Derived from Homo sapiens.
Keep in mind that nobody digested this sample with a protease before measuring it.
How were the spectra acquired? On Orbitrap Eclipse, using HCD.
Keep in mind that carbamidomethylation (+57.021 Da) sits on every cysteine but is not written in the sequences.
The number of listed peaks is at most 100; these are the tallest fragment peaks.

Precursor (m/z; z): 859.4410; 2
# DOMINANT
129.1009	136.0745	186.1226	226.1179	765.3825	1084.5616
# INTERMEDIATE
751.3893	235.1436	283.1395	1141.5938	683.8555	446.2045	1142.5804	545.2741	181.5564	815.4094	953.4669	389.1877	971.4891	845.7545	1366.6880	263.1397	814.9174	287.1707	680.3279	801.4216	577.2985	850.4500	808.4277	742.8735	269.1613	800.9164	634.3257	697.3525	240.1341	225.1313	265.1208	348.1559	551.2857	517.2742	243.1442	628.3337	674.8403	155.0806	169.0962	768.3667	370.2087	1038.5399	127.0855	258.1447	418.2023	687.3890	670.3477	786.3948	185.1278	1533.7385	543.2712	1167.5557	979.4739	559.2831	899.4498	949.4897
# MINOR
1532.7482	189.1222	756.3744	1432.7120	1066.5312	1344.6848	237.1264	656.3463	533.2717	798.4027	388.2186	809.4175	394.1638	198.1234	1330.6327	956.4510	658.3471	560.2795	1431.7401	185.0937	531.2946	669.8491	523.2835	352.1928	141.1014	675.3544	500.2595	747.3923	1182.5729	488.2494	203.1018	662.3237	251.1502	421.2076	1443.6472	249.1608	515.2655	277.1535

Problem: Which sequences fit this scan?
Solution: GKTTYEKYLGPQYVA
Match probability: 99%

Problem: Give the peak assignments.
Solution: 189.1222 (y2), 352.1928 (y3), 577.2985 (y5), 634.3257 (y6), 747.3923 (y7), 1431.7401 (y12), 1532.7482 (y13), 186.1226 (b2), 287.1707 (b3), 388.2186 (b4), 551.2857 (b5), 680.3279 (b6), 808.4277 (b7), 971.4891 (b8), 1084.5616 (b9), 1141.5938 (b10), 1366.6880 (b12), 683.8555 (b12++), 765.3825 (b13++), 814.9174 (b14++), 560.2795 (y5-NH3), 169.0962 (b2-NH3), 269.1613 (b3-H2O), 370.2087 (b4-H2O), 533.2717 (b5-H2O), 662.3237 (b6-H2O), 953.4669 (b8-H2O), 674.8403 (b12-H2O++), 756.3744 (b13-H2O++), 523.2835 (a5), 850.4500 (parent-H2O++), 283.1395 (GPQ internal), 394.1638 (TYE internal), 421.2076 (YEK internal), 446.2045 (GPQY internal), 488.2494 (PQYV internal), 136.0745 (Y immonium), 1533.7385 (y13 isotope)

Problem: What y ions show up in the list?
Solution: y2, y3, y5, y6, y7, y12 and y13.

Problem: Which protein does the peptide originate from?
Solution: Lactotransferrin (LTF, P02788), residues 674 to 688.